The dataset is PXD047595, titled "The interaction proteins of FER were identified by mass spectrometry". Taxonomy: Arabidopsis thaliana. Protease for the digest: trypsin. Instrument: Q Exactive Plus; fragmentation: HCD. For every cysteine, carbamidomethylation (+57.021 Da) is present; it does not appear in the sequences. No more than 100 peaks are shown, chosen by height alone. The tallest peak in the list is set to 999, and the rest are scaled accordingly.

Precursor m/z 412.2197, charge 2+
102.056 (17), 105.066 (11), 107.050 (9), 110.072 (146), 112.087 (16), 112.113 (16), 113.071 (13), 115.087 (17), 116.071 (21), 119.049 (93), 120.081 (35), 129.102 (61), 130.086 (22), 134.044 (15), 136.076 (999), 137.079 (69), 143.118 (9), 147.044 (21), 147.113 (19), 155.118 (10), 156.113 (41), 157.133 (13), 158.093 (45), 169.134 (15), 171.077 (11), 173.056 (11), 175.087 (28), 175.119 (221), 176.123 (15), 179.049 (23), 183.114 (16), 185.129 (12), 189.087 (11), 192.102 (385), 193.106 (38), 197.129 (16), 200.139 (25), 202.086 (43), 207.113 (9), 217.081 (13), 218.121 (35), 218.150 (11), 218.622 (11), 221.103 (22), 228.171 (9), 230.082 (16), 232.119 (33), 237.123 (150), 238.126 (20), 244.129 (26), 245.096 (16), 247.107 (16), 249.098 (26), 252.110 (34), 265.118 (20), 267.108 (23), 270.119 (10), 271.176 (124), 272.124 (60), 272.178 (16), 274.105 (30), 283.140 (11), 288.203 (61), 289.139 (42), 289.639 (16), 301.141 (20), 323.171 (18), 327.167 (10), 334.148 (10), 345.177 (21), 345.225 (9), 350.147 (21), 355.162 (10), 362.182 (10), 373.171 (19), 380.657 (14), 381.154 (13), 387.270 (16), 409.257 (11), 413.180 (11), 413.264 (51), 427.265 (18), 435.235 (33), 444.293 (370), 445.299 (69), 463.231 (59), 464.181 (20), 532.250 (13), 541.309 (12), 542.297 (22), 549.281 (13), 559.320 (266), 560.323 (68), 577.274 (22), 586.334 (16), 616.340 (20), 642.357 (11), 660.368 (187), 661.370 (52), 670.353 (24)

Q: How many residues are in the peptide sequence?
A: 7 residues.

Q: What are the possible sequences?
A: YTDGVIR
ID confidence: 99%

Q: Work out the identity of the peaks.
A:
136.076  immonium Y
444.293  y4
559.320  y5
175.119  y1
660.368  y6
237.123  a2
271.176  y2-NH3
445.299  y4 isotope
137.079  immonium Y isotope
560.323  y5 isotope
288.203  y2
272.124  int DGV
661.370  y6 isotope
158.093  y1-NH3
274.105  int TDG
542.297  y5-NH3
265.118  b2
238.126  a2 isotope
373.171  int TDGV
427.265  y4-NH3
272.178  y2-NH3 isotope
247.107  b2-H2O
387.270  y3
112.087  immonium R-NH3
176.123  y1 isotope
217.081  int TD
541.309  y5-H2O
642.357  y6-H2O
173.056  int DG
189.087  int TD-CO

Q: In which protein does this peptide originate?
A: Small ribosomal subunit protein RACK1z (RACK1A, O24456), residues 314 to 320; it is shared, with other genes numbering 1.